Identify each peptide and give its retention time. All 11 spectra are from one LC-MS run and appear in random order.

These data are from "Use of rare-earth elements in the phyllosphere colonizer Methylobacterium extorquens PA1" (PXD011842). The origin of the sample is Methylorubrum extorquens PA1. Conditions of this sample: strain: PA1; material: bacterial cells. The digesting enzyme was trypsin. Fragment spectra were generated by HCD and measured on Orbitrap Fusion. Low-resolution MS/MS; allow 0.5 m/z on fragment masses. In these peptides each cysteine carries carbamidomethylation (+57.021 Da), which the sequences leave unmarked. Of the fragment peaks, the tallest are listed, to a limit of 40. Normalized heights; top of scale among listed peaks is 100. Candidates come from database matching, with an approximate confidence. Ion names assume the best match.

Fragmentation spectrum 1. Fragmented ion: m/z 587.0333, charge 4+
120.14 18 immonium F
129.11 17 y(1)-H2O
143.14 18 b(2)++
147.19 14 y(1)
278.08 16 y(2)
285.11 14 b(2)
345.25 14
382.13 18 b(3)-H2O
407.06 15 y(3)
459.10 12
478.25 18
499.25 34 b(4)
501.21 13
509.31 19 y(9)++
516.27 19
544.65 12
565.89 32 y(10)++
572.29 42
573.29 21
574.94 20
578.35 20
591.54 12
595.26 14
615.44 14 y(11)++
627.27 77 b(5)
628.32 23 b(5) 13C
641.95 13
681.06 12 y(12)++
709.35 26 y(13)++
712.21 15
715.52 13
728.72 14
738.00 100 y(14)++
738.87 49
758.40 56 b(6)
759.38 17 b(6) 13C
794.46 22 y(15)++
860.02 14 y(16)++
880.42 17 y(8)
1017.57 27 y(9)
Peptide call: HFDVQMIGGMVLHESGISEMK - 99%
tR = 80.1 min

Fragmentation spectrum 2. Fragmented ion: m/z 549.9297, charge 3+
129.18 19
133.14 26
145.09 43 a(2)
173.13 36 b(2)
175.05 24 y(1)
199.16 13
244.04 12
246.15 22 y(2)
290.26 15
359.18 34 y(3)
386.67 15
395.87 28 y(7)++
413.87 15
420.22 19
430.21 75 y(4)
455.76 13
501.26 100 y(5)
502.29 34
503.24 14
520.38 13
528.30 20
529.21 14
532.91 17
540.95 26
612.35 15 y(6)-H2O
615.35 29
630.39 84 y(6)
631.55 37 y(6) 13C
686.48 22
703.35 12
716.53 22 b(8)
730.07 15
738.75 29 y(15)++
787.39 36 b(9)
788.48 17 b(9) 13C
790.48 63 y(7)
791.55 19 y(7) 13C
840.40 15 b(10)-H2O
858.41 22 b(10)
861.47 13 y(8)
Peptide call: TADGKGDAAACEAAIAR - 99%
tR = 24.3 min

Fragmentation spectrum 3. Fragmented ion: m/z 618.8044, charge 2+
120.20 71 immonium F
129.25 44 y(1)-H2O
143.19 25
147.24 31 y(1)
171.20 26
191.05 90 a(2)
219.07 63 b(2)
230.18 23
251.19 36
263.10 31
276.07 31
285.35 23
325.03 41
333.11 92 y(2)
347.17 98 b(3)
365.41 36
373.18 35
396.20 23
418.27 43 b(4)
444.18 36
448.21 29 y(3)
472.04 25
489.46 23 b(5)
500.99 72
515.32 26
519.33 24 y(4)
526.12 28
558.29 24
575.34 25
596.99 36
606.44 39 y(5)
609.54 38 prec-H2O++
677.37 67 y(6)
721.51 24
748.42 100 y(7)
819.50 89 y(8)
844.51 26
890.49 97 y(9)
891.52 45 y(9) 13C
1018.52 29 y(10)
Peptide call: AFQAAAASADWK - 99%
tR = 44.1 min

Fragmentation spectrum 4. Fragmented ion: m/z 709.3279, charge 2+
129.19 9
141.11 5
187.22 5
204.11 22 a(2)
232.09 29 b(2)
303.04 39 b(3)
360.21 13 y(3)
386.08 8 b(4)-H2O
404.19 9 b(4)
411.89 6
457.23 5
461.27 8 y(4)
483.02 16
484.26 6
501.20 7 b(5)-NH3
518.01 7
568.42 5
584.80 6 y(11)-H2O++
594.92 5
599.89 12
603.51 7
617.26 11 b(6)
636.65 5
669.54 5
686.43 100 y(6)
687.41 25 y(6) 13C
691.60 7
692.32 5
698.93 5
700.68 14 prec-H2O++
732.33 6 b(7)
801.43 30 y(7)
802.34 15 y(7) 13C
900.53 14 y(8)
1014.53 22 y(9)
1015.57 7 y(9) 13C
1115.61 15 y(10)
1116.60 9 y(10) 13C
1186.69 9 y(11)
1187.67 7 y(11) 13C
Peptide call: CAATNVDPQTGQR - 99%
tR = 18.8 min

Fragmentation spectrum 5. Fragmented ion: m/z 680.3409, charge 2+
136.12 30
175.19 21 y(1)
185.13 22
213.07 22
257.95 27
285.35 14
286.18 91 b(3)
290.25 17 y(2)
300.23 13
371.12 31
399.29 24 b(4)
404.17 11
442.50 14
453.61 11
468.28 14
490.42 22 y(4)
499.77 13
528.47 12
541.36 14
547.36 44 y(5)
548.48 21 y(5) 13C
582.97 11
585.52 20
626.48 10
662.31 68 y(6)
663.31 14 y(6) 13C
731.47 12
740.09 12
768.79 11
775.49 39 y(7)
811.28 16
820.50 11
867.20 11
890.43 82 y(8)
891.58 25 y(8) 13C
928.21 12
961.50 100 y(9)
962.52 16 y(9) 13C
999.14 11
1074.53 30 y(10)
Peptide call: ADVLADLDGTVDR - 99%
tR = 67.1 min

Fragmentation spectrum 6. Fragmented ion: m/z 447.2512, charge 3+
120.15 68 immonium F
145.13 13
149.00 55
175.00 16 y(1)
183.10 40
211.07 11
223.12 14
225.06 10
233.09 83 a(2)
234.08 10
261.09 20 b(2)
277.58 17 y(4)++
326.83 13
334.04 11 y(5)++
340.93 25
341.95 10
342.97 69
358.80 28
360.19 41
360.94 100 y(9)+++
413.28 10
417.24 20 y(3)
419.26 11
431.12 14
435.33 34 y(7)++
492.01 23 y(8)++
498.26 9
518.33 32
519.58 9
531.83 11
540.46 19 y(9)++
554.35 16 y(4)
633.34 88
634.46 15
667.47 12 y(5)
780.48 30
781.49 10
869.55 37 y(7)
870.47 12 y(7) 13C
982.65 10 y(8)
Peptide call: LFPLSDLHLER - 99%
tR = 69.9 min

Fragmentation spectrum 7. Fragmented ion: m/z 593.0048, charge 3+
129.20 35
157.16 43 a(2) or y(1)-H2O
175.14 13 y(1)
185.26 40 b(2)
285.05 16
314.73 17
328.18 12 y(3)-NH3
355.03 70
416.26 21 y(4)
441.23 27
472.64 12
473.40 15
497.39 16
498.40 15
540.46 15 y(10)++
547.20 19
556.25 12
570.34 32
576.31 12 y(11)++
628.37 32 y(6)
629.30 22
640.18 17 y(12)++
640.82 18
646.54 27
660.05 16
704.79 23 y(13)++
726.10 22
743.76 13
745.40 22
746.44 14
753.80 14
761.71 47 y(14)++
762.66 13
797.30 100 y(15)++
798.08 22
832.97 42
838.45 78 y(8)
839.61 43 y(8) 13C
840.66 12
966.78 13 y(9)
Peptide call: LAANEQALKPLPDAVAR - 99%
tR = 47.5 min

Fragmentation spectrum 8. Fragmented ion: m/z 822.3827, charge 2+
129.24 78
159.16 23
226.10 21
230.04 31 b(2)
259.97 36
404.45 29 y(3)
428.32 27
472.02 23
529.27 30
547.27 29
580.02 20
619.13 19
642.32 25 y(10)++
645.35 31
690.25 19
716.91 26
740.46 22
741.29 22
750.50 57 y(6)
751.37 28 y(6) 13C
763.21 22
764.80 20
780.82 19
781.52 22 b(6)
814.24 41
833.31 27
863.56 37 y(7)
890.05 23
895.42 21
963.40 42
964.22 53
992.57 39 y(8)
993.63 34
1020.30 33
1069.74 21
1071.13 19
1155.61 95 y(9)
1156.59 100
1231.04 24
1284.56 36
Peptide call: DNMKYELSQMTQR - 99%
tR = 46.3 min

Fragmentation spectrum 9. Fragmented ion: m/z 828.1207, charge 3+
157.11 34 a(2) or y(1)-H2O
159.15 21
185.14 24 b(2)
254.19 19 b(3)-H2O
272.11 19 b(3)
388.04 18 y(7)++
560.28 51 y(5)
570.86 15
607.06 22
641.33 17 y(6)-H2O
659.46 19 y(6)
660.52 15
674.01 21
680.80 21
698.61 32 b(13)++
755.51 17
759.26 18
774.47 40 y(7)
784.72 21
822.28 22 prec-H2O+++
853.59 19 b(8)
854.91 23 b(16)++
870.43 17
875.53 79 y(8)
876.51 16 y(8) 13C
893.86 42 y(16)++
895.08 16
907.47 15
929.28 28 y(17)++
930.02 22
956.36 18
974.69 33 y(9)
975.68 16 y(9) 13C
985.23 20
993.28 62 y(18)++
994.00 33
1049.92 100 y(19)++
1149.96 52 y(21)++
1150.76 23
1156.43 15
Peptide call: ALSILQARPDICGLVTDVQLSGR - 99%
tR = 87.4 min

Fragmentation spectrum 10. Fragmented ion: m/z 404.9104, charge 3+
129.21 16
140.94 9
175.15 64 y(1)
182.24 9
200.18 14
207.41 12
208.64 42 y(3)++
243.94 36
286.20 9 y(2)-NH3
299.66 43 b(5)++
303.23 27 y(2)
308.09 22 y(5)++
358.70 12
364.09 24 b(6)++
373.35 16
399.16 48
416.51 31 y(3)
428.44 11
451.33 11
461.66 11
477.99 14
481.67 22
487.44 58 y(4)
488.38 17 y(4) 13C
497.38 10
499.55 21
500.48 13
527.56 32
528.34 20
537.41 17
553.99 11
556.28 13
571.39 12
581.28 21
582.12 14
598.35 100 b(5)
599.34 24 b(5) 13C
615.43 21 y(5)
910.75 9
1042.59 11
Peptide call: QRELAQAIKR - 99%
tR = 10.9 min

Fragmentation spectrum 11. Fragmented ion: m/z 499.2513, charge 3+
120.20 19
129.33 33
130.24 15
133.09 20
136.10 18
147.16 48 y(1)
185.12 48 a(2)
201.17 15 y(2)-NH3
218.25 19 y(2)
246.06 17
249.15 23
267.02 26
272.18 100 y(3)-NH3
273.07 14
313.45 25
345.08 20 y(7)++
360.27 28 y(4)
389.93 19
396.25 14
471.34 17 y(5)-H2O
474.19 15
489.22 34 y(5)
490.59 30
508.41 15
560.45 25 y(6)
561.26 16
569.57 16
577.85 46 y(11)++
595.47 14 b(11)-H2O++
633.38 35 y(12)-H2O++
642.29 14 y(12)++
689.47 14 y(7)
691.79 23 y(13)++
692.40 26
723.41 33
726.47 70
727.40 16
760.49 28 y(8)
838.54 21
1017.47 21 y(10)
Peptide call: LVEHEQAEAEAAAK - 99%
tR = 20.0 min